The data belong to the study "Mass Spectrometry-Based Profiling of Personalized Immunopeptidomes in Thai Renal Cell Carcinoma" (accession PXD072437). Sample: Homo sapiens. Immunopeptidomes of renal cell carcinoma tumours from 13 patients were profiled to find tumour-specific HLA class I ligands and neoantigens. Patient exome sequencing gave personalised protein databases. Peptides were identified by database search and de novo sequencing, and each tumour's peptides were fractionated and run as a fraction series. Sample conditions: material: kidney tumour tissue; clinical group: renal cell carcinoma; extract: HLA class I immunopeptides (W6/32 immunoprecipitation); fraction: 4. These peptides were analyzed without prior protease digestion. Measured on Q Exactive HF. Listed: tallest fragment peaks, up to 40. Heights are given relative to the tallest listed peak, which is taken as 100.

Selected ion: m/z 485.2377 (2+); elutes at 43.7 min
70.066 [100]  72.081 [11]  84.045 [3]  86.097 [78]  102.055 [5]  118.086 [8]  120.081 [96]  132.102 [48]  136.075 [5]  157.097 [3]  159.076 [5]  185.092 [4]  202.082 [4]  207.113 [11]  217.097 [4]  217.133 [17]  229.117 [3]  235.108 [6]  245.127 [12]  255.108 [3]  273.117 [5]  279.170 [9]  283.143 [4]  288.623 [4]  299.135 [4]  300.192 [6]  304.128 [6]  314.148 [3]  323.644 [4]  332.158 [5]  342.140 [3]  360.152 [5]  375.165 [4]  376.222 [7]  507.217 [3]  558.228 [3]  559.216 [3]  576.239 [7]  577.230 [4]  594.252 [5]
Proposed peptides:
  FSSANSPFL - 0.99
PTMs: none | Elemental formula: C45H64N10O14 | Precursor mass error: +0.5 ppm | Bond coverage: 5 of 8 | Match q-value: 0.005 | Protein: DNA damage-inducible transcript 4 protein (DDIT4, Q9NX09) | Residues the ladder does not order: F1-S2, S3-N5
Ions assigned:
- 70.066: imm(P)
- 86.097: imm(L/I)
- 120.081: imm(F)
- 132.102: y1
- 157.097: internal SP-28
- 159.076: internal SA
- 185.092: internal SP
- 202.082: internal NS
- 207.113: a2
- 217.097: b2-18
- 217.133: internal PF-28
- 235.108: b2
- 245.127: internal PF
- 255.108: internal SAN-18
- 273.117: internal SAN
- 279.170: y2
- 299.135: internal NSP
- 304.128: b3-18
- 314.148: internal SPF-18
- 332.158: internal SPF
- 360.152: internal SSAN
- 375.165: b4-18
- 376.222: y3
- 507.217: b5
- 576.239: b6-18
- 577.230: b6-17
- 594.252: b6